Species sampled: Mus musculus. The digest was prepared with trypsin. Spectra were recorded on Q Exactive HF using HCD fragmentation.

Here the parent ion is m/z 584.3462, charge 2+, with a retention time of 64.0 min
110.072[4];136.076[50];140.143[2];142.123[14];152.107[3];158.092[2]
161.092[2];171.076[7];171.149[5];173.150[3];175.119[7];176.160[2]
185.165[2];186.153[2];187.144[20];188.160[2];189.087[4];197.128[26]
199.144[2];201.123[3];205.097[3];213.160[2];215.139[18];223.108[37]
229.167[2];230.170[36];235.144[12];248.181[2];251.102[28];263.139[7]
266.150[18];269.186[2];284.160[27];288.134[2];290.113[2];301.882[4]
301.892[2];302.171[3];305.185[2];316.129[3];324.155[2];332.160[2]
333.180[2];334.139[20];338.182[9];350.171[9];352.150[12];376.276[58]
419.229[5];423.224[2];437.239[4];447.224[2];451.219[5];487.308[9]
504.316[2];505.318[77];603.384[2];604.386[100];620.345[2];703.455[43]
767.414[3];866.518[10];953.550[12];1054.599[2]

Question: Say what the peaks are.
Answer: 376.276 y1; 505.318 y2; 604.386 y3; 703.455 y4; 866.518 y5; 953.550 y6; 1054.599 y7; 215.139 b2; 302.171 b3; 487.308 y2-H2O; 197.128 b2-H2O; 284.160 b3-H2O; 447.224 b4-H2O; 187.144 a2; 161.092 internal TS-CO; 171.076 internal TS-H2O; 171.149 internal VV-CO; 189.087 internal TS; 199.144 internal VV; 223.108 internal SY-CO; 235.144 internal YV-CO; 251.102 internal SY; 263.139 internal YV; 332.160 internal SYV-H2O; 334.139 internal TSY-H2O; 350.171 internal SYV; 352.150 internal TSY; 451.219 internal TSYV; 136.076 immonium Y; 230.170 intact tag

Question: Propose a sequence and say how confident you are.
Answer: ITSYVVEK(+229.16)
Match probability: 0.99

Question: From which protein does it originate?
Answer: Titin (Ttn, A2ASS6), residues 23177 to 23184.

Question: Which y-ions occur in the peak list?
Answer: y1, y2, y3, y4, y5, y6 and y7.